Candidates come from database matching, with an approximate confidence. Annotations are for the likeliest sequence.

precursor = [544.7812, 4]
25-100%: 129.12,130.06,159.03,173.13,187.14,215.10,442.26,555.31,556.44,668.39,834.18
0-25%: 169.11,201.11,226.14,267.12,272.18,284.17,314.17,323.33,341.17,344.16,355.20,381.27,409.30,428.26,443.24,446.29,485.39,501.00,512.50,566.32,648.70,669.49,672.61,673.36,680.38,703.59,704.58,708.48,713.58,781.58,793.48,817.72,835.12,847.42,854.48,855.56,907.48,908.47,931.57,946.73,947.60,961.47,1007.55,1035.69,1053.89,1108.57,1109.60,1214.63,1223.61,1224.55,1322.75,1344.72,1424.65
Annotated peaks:
* 284.17 = y2
* 355.20 = y3
* 442.26 = y4
* 555.31 = y5
* 668.39 = y6
* 854.48 = y7
* 1214.63 = y11
* 1424.65 = y13
* 781.58 = y14²⁺
* 215.10 = b2
* 1322.75 = b13
* 129.12 = y1-H2O
* 267.12 = y2-NH3
* 187.14 = a2
* 159.03 = imm. W
* 443.24 = y4 13C
* 556.44 = y5 13C
* 669.49 = y6 13C
* 855.56 = y7 13C
Proposed sequence: VDTGLEHPIGSSEWLLSAHK (confidence 99%)
Molecular formula: C97H150N26O31
Monoisotopic mass: 2175.0960 Da
Precursor mass error: -0.2 ppm
Bonds covered: 10 of 19
From protein: Serine/threonine-protein kinase SMG1 (SMG1, Q96Q15)
Residues: 3358-3377
Species: Homo sapiens

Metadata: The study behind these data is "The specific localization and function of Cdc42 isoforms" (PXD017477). The sample was taken from Homo sapiens. Experimental condition: strain: HEK; material: cell lysate; extract: GFP-Trap immunoprecipitation, on-bead trypsin/LysC digest; time: 2 days after transfection. The proteins had been digested by trypsin. How were the spectra acquired? On Orbitrap Fusion, using HCD. MS2 resolution: low (0.5 m/z tolerance).